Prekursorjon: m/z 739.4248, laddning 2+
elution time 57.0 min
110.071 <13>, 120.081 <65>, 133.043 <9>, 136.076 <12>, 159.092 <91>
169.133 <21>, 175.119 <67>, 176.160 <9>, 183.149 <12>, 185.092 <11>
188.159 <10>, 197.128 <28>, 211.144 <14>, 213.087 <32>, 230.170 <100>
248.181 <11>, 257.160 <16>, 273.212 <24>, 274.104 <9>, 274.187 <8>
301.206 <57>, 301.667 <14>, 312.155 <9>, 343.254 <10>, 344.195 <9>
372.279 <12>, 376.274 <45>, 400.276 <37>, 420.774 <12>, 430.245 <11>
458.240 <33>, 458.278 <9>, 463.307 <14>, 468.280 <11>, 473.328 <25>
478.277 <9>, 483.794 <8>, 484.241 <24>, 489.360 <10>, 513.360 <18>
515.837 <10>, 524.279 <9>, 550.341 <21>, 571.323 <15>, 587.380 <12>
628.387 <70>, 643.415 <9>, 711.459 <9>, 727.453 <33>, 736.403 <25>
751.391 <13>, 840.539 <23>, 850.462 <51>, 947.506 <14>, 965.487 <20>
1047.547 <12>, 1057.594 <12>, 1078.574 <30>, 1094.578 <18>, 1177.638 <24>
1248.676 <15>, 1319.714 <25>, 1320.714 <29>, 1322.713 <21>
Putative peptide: [+229.1629]-AVLDVLC[+57.0215]GFVR [99%]
Molecular formula: C64[13C]4H113N16[15N]O17S; Monoisotopic mass: 1476.8326 Da; Error: +1.7 ppm; Share of listed intensity explained: 48%; Cleavages seen: 10 of 10; Precursor neutral mass: 1476.835 Da
Marked peaks: {"y1 +R": 175.119, "y2 +V": 274.187, "y4 +GF": 478.277, "y6 +LC[+57.0215]": 751.391, "y7 +V": 850.462, "y8 +D": 965.487, "y9 +L": 1078.574, "y10 +V": 1177.638, "b1 +[+229.1629]-A": 301.206, "b2 +V": 400.276, "b3 +L": 513.360, "b4 +D": 628.387, "b5 +V": 727.453, "b6 +L": 840.539, "b8 +C[+57.0215]G": 1057.594, "y2-17": 257.160, "a1": 273.212, "a2": 372.279, "immonium F": 120.081, "immonium C(cam)": 133.043, "intact tag": 230.170}

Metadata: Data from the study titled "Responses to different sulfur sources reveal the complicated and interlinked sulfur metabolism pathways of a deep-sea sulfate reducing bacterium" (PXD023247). The sample analysed here came from Oceanidesulfovibrio marinus. Recorded for this sample: run type: fraction series; strain: CS1; material: cells. Digestion: trypsin. Instrument and fragmentation method: Q Exactive Plus, HCD.